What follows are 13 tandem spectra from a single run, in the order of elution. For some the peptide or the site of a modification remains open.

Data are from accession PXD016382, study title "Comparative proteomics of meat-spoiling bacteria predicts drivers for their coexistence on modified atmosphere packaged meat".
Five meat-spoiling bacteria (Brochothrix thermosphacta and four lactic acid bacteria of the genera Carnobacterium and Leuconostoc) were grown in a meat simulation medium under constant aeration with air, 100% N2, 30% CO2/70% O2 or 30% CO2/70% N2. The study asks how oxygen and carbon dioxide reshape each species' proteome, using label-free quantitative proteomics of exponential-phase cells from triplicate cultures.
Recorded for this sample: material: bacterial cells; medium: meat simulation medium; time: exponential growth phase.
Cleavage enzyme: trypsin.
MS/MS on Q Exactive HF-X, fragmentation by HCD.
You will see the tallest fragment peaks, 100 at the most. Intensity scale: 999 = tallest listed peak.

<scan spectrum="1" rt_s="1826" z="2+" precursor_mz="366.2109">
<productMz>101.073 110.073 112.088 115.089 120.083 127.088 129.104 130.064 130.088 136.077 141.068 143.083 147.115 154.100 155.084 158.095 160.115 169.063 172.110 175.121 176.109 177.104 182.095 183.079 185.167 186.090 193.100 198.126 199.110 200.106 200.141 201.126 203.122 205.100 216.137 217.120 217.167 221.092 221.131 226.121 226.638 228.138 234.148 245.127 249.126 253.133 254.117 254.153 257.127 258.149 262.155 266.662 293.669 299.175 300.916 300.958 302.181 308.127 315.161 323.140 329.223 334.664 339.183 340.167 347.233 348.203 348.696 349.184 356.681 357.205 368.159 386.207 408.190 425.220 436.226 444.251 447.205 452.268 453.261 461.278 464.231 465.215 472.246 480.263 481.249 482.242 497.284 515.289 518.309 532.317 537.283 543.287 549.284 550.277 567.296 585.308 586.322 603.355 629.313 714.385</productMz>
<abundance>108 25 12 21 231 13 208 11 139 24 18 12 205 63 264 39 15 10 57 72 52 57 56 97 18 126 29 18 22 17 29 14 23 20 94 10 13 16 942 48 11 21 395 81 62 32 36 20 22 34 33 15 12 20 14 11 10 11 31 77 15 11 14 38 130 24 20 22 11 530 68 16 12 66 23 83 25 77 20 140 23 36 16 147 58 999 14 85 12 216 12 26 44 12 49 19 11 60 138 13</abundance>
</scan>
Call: QAANISK [99%]
Explained intensity: 42%
Fragment ions:
| m/z | ion |
|---|---|
| 101.073 | a1+ |
| 129.104 | y1-H2O+ |
| 130.088 | y1-NH3+ |
| 147.115 | y1+ |
| 172.110 | a2+ |
| 182.095 | b2-H2O+ |
| 183.079 | b2-NH3+ |
| 200.106 | b2+ |
| 216.137 | y2-H2O+ |
| 217.120 | y2-NH3+ |
| 234.148 | y2+ |
| 253.133 | b3-H2O+ |
| 254.117 | b3-NH3+ |
| 257.127 | int(AAN) |
| 258.149 | y5-NH3++ |
| 266.662 | y5++ |
| 293.669 | y6-NH3++ |
| 299.175 | int(ANI) |
| 302.181 | y6++ |
| 329.223 | y3-H2O+ |
| 347.233 | y3+ |
| 357.205 | prec-H2O++ |
| 368.159 | b4-NH3+ |
| 386.207 | int(ANIS) |
| 444.251 | y4-NH3+ |
| 461.278 | y4+ |
| 480.263 | b5-H2O+ |
| 481.249 | b5-NH3+ |
| 515.289 | y5-NH3+ |
| 532.317 | y5+ |
| 567.296 | b6-H2O+ |
| 585.308 | b6+ |
| 586.322 | y6-NH3+ |
| 603.355 | y6+ |

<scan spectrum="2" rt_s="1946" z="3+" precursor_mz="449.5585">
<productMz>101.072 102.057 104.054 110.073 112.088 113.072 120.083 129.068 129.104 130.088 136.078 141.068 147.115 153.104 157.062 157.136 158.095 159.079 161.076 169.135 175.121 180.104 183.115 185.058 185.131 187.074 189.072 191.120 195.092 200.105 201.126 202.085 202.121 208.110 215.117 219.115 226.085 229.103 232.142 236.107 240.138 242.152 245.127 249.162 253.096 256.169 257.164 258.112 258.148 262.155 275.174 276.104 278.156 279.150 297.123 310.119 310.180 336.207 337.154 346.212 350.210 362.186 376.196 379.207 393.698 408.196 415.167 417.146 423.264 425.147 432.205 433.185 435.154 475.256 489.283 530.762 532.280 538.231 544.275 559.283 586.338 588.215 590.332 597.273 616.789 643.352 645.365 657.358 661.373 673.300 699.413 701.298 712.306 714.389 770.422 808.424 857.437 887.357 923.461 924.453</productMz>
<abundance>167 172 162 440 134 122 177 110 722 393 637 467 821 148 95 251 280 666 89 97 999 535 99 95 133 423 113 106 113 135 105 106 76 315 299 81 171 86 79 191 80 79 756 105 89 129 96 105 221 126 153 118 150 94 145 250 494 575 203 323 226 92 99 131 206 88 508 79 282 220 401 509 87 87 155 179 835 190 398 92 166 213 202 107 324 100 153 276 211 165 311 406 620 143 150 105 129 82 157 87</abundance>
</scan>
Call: LDGHDYIGEAQK isolated at M+1 [99%]
Explained intensity: 31%
Fragment ions:
| m/z | ion |
|---|---|
| 101.072 | immonium Q |
| 102.057 | immonium E |
| 110.073 | immonium H |
| 129.104 | y1-H2O+ |
| 130.088 | y1-NH3+ |
| 136.078 | immonium Y |
| 147.115 | y1+ |
| 201.126 | a2+ |
| 257.164 | y2-H2O+ |
| 258.112 | int(GEA) |
| 258.148 | a3+ |
| 275.174 | y2+ |
| 310.119 | int(DGH) |
| 346.212 | y3+ |
| 425.147 | int(DGHD) |
| 475.256 | y4+ |
| 530.762 | y9++ |
| 532.280 | y5+ |
| 538.231 | b5+ |
| 616.789 | y11++ |
| 645.365 | y6+ |
| 673.300 | a6+ |
| 701.298 | b6+ |
| 808.424 | y7+ |
| 923.461 | y8+ |

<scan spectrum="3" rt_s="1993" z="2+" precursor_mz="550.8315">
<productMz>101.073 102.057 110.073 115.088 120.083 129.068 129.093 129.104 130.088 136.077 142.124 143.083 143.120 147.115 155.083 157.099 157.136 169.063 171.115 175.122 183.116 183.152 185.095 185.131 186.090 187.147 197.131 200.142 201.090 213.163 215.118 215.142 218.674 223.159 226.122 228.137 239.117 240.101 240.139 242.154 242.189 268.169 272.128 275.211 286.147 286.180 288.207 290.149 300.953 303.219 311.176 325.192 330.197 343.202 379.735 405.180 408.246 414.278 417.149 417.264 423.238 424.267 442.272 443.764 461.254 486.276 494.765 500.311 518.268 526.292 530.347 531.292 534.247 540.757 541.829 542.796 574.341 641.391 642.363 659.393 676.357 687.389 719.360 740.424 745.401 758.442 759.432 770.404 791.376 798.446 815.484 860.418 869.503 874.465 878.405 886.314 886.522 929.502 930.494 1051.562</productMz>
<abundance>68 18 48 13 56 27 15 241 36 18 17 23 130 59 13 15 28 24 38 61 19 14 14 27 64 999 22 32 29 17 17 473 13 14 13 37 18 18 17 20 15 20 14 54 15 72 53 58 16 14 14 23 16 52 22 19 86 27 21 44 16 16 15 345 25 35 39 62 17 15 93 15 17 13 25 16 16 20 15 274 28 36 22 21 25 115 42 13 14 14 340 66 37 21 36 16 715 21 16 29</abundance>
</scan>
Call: TLAGVELNRK [99%]
Explained intensity: 71%
Fragment ions:
| m/z | ion |
|---|---|
| 101.073 | int(AG-CO) |
| 102.057 | immonium E |
| 129.068 | int(AG) |
| 129.104 | y1-H2O+ |
| 130.088 | y1-NH3+ |
| 147.115 | y1+ |
| 157.099 | int(GV) |
| 157.136 | int(LA-CO) |
| 185.131 | int(LA) |
| 187.147 | a2+ |
| 197.131 | b2-H2O+ |
| 200.142 | int(LN-CO) |
| 215.142 | b2+ |
| 228.137 | int(LN) |
| 242.154 | int(LAG) |
| 268.169 | b3-H2O+ |
| 286.180 | b3+ |
| 303.219 | y2+ |
| 325.192 | b4-H2O+ |
| 330.197 | y5++ |
| 343.202 | b4+ |
| 379.735 | y6++ |
| 408.246 | y7++ |
| 414.278 | a5+ |
| 417.264 | y3+ |
| 442.272 | b5+ |
| 443.764 | y8++ |
| 500.311 | y9++ |
| 530.347 | y4+ |
| 541.829 | prec-H2O++ |
| 642.363 | y5-NH3+ |
| 659.393 | y5+ |
| 798.446 | b8+ |
| 815.484 | y7+ |
| 869.503 | y8-NH3+ |
| 886.522 | y8+ |

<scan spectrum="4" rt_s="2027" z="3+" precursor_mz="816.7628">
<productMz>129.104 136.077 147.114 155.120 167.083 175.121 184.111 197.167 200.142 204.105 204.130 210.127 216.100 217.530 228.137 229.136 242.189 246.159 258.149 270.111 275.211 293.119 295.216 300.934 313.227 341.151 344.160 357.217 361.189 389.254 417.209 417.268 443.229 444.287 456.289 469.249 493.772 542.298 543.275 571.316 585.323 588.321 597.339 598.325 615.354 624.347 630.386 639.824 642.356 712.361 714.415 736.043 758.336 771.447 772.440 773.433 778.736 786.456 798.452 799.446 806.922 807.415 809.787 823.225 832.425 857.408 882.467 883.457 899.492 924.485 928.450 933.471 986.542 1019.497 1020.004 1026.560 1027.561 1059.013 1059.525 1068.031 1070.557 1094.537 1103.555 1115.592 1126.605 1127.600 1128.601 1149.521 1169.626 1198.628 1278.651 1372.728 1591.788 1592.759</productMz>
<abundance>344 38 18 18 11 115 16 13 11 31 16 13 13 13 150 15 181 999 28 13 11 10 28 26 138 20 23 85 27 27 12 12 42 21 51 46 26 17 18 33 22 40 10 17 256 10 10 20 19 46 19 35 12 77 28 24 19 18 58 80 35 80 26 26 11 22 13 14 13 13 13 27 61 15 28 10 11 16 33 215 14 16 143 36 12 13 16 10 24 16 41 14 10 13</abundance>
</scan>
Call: IKAPGDTTATNVYESQGVPENKK isolated at M+1 [99%]
Explained intensity: 44%
Fragment ions:
| m/z | ion |
|---|---|
| 129.104 | y1-H2O+ |
| 136.077 | immonium Y |
| 147.114 | y1+ |
| 242.189 | b2+ |
| 270.111 | int(PGD) |
| 275.211 | y2+ |
| 295.216 | b3-H2O+ |
| 313.227 | b3+ |
| 341.151 | int(PEN) |
| 389.254 | y3+ |
| 469.249 | int(PENK) |
| 493.772 | y9++ |
| 585.323 | b12++ |
| 597.339 | y5-H2O+ |
| 598.325 | y5-NH3+ |
| 615.354 | y5+ |
| 639.824 | y11++ |
| 714.415 | y6+ |
| 771.447 | y7+ |
| 778.736 | y22+++ |
| 832.425 | y15++ |
| 882.467 | y8-NH3+ |
| 899.492 | y8+ |
| 924.485 | y17-H2O++ |
| 933.471 | y17++ |
| 986.542 | y9+ |
| 1019.497 | y19++ |
| 1020.004 | y19++ 13C |
| 1059.013 | y20-H2O++ |
| 1059.525 | y20-NH3++ |
| 1068.031 | y20++ |
| 1070.557 | b11+ |
| 1094.537 | y21-H2O++ |
| 1103.555 | y21++ |
| 1115.592 | y10+ |
| 1169.626 | b12+ |
| 1278.651 | y11+ |

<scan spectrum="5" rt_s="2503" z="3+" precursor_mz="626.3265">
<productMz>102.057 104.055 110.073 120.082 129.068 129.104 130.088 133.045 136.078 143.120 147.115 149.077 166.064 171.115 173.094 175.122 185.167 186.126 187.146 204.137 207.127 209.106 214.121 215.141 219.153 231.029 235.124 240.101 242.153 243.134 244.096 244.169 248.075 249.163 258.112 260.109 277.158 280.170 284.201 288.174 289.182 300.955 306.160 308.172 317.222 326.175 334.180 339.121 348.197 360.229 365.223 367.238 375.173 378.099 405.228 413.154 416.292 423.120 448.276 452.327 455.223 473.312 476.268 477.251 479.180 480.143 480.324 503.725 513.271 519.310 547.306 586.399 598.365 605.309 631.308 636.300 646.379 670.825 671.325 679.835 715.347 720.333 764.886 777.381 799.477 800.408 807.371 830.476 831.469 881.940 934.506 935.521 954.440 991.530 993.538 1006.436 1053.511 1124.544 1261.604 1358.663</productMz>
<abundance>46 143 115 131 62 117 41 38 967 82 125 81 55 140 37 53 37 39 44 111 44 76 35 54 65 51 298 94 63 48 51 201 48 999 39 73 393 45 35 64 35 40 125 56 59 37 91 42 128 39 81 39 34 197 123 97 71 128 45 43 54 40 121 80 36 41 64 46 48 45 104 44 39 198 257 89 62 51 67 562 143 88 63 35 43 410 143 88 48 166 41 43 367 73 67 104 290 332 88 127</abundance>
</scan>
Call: IYAVAPHAVFSDQSTNR isolated at M+1 [99%]
Explained intensity: 63%
Fragment ions:
| m/z | ion |
|---|---|
| 110.073 | immonium H |
| 120.082 | immonium F |
| 136.078 | immonium Y |
| 143.120 | int(AV-CO) |
| 171.115 | int(AV) |
| 175.122 | y1+ |
| 207.127 | int(PH-CO) |
| 209.106 | int(HA) |
| 235.124 | int(PH) |
| 242.153 | int(AVA) |
| 244.096 | int(DQ) |
| 249.163 | a2+ |
| 277.158 | b2+ |
| 306.160 | int(APH) |
| 334.180 | int(YAV) |
| 348.197 | b3+ |
| 405.228 | int(VAPH) |
| 477.251 | y4+ |
| 605.309 | y5+ |
| 631.308 | y11++ |
| 670.825 | y12-H2O++ |
| 671.325 | y12-NH3++ |
| 679.835 | y12++ |
| 715.347 | y13++ |
| 720.333 | y6+ |
| 764.886 | y14++ |
| 800.408 | y15++ |
| 807.371 | y7+ |
| 881.940 | y16++ |
| 954.440 | y8+ |
| 1053.511 | y9+ |
| 1124.544 | y10+ |
| 1261.604 | y11+ |
| 1358.663 | y12+ |

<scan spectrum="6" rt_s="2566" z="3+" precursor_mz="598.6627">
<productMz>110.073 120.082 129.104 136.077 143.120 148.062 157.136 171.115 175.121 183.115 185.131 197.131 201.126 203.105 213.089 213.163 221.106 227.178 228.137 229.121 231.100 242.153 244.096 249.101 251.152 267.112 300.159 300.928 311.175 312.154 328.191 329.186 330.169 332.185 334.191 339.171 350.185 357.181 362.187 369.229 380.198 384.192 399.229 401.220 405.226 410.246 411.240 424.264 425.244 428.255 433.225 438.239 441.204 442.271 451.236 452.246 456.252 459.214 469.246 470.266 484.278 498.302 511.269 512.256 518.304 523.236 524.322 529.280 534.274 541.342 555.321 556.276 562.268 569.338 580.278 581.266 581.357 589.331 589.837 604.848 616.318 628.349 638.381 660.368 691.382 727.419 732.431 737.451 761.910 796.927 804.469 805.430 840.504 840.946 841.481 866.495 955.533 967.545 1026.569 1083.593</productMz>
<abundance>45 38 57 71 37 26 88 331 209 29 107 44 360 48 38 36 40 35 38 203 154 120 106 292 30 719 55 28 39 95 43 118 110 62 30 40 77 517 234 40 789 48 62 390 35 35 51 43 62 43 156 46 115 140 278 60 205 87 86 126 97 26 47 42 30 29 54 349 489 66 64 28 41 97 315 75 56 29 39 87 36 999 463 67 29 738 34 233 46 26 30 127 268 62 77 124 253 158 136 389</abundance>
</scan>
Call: IASGEQGPLHLQTSLSR [80%]
Fragment ions:
| m/z | ion |
|---|---|
| 110.073 | immonium H |
| 157.136 | a2+ |
| 175.121 | y1+ |
| 185.131 | b2+ |
| 311.175 | b4-H2O+ |
| 329.186 | b4+ |
| 604.848 | y11++ |
| 660.368 | y12-NH3++ |
| 691.382 | y6+ |
| 761.910 | y14++ |
| 804.469 | y7+ |
| 805.430 | y15++ |
| 840.946 | y16++ |

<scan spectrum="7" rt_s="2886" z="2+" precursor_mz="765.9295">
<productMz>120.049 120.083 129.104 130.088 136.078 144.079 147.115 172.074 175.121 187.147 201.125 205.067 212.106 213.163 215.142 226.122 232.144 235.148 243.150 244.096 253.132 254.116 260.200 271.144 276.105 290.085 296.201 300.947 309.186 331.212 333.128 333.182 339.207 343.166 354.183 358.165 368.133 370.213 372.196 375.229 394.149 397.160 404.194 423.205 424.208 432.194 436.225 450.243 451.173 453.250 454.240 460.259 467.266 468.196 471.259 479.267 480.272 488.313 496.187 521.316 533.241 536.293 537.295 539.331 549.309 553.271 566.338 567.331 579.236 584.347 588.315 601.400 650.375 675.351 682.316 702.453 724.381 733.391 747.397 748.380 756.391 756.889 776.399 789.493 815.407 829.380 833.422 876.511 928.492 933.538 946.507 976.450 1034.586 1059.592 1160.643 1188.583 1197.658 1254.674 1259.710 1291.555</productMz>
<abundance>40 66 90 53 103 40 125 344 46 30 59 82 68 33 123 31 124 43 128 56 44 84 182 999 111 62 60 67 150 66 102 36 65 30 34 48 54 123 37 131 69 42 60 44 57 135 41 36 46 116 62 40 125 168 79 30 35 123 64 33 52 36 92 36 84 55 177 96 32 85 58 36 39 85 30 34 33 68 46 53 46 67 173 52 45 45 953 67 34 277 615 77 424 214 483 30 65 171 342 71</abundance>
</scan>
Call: NGVVTLIGTSQEVGR isolated at M+1 [99%]
Explained intensity: 52%
Fragment ions:
| m/z | ion |
|---|---|
| 144.079 | a2+ |
| 172.074 | b2+ |
| 175.121 | y1+ |
| 187.147 | int(TL-CO) |
| 201.125 | int(VT) |
| 215.142 | int(TL) |
| 232.144 | y2+ |
| 243.150 | a3+ |
| 253.132 | b3-H2O+ |
| 254.116 | b3-NH3+ |
| 271.144 | b3+ |
| 331.212 | y3+ |
| 370.213 | b4+ |
| 453.250 | b5-H2O+ |
| 460.259 | y4+ |
| 471.259 | b5+ |
| 566.338 | b6-H2O+ |
| 584.347 | b6+ |
| 588.315 | y5+ |
| 675.351 | y6+ |
| 776.399 | y7+ |
| 815.407 | y8-H2O+ |
| 833.422 | y8+ |
| 928.492 | y9-H2O+ |
| 946.507 | y9+ |
| 1059.592 | y10+ |
| 1160.643 | y11+ |
| 1259.710 | y12+ |

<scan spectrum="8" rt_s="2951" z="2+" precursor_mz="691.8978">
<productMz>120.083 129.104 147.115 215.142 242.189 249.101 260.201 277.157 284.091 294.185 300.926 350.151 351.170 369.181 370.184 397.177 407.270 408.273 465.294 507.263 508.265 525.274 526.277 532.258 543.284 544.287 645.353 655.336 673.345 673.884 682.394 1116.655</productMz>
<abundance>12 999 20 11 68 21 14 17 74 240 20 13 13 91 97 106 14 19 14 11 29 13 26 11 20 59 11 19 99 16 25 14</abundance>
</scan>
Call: QHTLEESIALLK isolated at M+1 [75%]
Fragment ions:
| m/z | ion |
|---|---|
| 129.104 | y1-H2O+ |
| 147.115 | y1+ |
| 249.101 | b2-NH3+ |
| 260.201 | y2+ |
| 350.151 | b3-NH3+ |
| 682.394 | prec-H2O++ |
| 1116.655 | y10+ |

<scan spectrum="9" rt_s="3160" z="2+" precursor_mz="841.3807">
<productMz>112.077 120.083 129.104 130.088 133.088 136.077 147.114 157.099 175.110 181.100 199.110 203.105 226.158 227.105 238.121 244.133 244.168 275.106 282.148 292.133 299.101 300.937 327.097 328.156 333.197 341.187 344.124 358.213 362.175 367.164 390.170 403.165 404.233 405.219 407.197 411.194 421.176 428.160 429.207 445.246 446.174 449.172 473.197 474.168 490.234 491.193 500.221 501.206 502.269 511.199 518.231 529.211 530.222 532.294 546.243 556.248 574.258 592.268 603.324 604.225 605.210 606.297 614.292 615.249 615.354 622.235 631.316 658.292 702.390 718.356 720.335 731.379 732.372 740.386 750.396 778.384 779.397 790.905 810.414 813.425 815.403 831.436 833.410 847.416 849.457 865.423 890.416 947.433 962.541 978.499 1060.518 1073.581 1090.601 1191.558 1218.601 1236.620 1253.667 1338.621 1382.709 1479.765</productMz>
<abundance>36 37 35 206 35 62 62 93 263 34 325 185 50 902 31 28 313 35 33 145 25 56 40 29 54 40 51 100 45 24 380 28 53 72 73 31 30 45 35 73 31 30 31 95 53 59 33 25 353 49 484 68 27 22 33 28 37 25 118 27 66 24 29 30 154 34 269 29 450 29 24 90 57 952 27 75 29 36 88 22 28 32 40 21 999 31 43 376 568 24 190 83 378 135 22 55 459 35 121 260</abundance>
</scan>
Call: N(+0.98)GGNFMIGGDDAQAWK [70%]; alternatively NGGN(+0.98)FMIGGDDAQAWK [15%]
The fragments leave the site open.
Fragment ions, assuming the first:
| m/z | ion |
|---|---|
| 120.083 | immonium F |
| 129.104 | y1-H2O+ |
| 130.088 | y1-NH3+ |
| 147.114 | y1+ |
| 327.097 | b4-NH3+ |
| 333.197 | y2+ |
| 344.124 | b4+ |
| 404.233 | y3+ |
| 474.168 | b5-NH3+ |
| 491.193 | b5+ |
| 532.294 | y4+ |
| 604.225 | b6-H2O+ |
| 605.210 | b6-NH3+ |
| 622.235 | b6+ |
| 718.356 | y6+ |
| 890.416 | y8+ |
| 947.433 | y9+ |
| 1060.518 | y10+ |
| 1191.558 | y11+ |
| 1338.621 | y12+ |

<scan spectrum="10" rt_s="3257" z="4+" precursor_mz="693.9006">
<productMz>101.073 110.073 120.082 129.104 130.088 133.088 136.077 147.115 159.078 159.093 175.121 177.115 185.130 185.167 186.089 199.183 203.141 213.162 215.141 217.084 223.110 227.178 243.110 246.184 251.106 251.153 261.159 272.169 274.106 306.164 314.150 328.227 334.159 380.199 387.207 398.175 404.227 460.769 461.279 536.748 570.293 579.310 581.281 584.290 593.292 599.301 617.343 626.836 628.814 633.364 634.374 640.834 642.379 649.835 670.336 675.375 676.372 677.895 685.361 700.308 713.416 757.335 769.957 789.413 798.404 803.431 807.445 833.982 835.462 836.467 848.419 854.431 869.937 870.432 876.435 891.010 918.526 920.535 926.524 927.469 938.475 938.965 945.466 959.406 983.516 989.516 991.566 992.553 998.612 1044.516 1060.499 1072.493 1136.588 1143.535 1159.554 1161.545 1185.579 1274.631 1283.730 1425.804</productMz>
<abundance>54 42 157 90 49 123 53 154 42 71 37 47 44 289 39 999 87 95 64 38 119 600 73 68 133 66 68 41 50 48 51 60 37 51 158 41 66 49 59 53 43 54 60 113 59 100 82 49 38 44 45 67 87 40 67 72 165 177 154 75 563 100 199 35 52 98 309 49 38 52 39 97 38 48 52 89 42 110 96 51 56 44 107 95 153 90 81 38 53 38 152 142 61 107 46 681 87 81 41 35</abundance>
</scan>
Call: IHELSNLLANQIAAGEVIERPASVVK isolated at M+1 [99%]
Explained intensity: 27%
Fragment ions:
| m/z | ion |
|---|---|
| 101.073 | immonium Q |
| 110.073 | immonium H |
| 129.104 | y1-H2O+ |
| 130.088 | y1-NH3+ |
| 147.115 | y1+ |
| 246.184 | y2+ |
| 251.153 | b2+ |
| 314.150 | int(ANQ) |
| 328.227 | y3-NH3+ |
| 380.199 | b3+ |
| 404.227 | b7++ |
| 460.769 | b8++ |
| 617.343 | b11++ |
| 633.364 | y12-H2O++ |
| 642.379 | y12++ |
| 677.895 | y13++ |
| 713.416 | y14++ |
| 769.957 | y15++ |
| 807.445 | b7+ |
| 833.982 | y16++ |
| 891.010 | y17++ |
| 920.535 | b8+ |
| 926.524 | y18++ |
| 991.566 | b9+ |
| 998.612 | y9+ |
| 1283.730 | y12+ |
| 1425.804 | y14+ |

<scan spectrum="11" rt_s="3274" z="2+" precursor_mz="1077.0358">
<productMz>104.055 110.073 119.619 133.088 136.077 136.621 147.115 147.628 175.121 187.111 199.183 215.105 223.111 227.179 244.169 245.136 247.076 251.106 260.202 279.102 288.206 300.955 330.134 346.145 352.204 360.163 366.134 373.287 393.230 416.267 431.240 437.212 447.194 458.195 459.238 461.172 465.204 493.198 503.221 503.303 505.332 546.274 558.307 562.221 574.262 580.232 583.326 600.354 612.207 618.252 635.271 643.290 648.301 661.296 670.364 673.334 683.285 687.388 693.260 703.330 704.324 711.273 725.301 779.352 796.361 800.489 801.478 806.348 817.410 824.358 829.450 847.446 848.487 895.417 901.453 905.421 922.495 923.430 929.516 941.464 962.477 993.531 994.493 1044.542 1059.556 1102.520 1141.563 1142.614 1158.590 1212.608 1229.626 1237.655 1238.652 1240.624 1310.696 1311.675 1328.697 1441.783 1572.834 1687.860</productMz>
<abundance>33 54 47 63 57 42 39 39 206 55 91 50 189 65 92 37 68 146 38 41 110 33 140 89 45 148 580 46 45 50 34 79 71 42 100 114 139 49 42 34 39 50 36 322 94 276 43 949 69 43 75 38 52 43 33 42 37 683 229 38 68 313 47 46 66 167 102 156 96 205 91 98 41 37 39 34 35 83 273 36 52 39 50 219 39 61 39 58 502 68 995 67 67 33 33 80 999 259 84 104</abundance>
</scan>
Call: SYDVDMIVANDELSPSQIR isolated at M+1 [99%]
Explained intensity: 76%
Fragment ions:
| m/z | ion |
|---|---|
| 104.055 | immonium M |
| 136.077 | immonium Y |
| 175.121 | y1+ |
| 187.111 | int(DV-CO) |
| 215.105 | int(DV) |
| 223.111 | a2+ |
| 245.136 | int(MI) |
| 247.076 | int(DM) |
| 251.106 | b2+ |
| 279.102 | int(YD) |
| 288.206 | y2+ |
| 330.134 | int(DVD) |
| 346.145 | int(VDM) |
| 360.163 | int(DMI) |
| 366.134 | b3+ |
| 416.267 | y3+ |
| 447.194 | b4-H2O+ |
| 461.172 | int(DVDM) |
| 465.204 | b4+ |
| 493.198 | int(YDVD) |
| 503.303 | y4+ |
| 562.221 | b5-H2O+ |
| 580.232 | b5+ |
| 583.326 | y5-NH3+ |
| 600.354 | y5+ |
| 670.364 | y6-NH3+ |
| 687.388 | y6+ |
| 693.260 | b6-H2O+ |
| 711.273 | b6+ |
| 796.361 | a7+ |
| 806.348 | b7-H2O+ |
| 824.358 | b7+ |
| 905.421 | b8-H2O+ |
| 923.430 | b8+ |
| 929.516 | y8+ |
| 1044.542 | y9+ |
| 1141.563 | y10-NH3+ |
| 1158.590 | y10+ |
| 1212.608 | y11-NH3+ |
| 1229.626 | y11+ |
| 1310.696 | y12-H2O+ |
| 1311.675 | y12-NH3+ |
| 1328.697 | y12+ |
| 1441.783 | y13+ |
| 1572.834 | y14+ |
| 1687.860 | y15+ |

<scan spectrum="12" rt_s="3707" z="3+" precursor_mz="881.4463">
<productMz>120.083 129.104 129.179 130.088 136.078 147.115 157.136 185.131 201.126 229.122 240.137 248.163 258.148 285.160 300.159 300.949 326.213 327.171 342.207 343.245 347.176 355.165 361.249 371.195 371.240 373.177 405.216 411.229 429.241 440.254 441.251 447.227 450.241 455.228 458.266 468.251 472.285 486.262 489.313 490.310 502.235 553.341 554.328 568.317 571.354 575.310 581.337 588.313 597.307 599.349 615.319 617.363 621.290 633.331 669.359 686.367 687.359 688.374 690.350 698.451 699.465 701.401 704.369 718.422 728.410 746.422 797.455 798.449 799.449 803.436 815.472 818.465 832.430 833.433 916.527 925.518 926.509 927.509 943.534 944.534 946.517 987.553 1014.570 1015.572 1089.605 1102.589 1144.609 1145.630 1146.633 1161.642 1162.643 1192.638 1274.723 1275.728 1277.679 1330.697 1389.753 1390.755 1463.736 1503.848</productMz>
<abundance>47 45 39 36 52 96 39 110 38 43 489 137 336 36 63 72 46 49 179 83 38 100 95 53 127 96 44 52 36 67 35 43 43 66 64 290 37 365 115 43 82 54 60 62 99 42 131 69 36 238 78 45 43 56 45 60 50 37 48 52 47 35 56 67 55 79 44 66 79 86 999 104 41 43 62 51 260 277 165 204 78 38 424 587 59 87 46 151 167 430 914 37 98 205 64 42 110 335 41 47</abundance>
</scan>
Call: unknown

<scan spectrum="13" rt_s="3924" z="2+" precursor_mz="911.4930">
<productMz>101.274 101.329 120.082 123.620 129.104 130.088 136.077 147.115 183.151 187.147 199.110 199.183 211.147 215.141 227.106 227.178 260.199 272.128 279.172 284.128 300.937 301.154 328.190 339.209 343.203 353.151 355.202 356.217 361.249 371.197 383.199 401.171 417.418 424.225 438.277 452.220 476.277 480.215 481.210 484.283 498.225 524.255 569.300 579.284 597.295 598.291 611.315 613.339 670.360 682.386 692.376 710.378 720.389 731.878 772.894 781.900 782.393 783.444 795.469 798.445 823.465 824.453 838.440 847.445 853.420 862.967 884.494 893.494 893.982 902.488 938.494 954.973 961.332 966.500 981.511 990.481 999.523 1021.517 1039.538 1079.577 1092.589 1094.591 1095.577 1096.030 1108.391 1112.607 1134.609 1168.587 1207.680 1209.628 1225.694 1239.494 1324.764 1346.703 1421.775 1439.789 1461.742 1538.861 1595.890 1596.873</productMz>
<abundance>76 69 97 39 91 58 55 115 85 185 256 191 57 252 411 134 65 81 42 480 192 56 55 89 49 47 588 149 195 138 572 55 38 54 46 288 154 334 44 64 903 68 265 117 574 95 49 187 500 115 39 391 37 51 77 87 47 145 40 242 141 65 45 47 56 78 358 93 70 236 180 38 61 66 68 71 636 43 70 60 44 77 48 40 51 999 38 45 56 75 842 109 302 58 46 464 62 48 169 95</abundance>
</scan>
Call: PEGVDVILDTIGHDTLK [99%]
Explained intensity: 81%
Fragment ions:
| m/z | ion |
|---|---|
| 129.104 | y1-H2O+ |
| 130.088 | y1-NH3+ |
| 147.115 | y1+ |
| 187.147 | int(TI-CO) |
| 199.110 | a2+ |
| 199.183 | int(IL-CO) |
| 215.141 | int(TI) |
| 227.106 | b2+ |
| 227.178 | int(IL) |
| 260.199 | y2+ |
| 272.128 | int(GVD) |
| 284.128 | b3+ |
| 328.190 | int(DVI) |
| 355.202 | a4+ |
| 361.249 | y3+ |
| 371.197 | int(GVDV) |
| 383.199 | b4+ |
| 401.171 | int(EGVD) |
| 476.277 | y4+ |
| 480.215 | b5-H2O+ |
| 498.225 | b5+ |
| 569.300 | a6+ |
| 579.284 | b6-H2O+ |
| 597.295 | b6+ |
| 613.339 | y5+ |
| 670.360 | y6+ |
| 682.386 | a7+ |
| 692.376 | b7-H2O+ |
| 710.378 | b7+ |
| 772.894 | b15-H2O++ |
| 781.900 | b15++ |
| 783.444 | y7+ |
| 795.469 | a8+ |
| 798.445 | y15++ |
| 823.465 | b8+ |
| 838.440 | b16++ |
| 862.967 | y16++ |
| 884.494 | y8+ |
| 902.488 | prec-H2O++ |
| 938.494 | b9+ |
| 981.511 | y9-H2O+ |
| 999.523 | y9+ |
| 1039.538 | b10+ |
| 1094.591 | y10-H2O+ |
| 1095.577 | y10-NH3+ |
| 1112.607 | y10+ |
| 1134.609 | b11-H2O+ |
| 1207.680 | y11-H2O+ |
| 1225.694 | y11+ |
| 1324.764 | y12+ |
| 1346.703 | b13+ |
| 1421.775 | y13-H2O+ |
| 1439.789 | y13+ |
| 1461.742 | b14+ |
| 1538.861 | y14+ |
| 1595.890 | y15+ |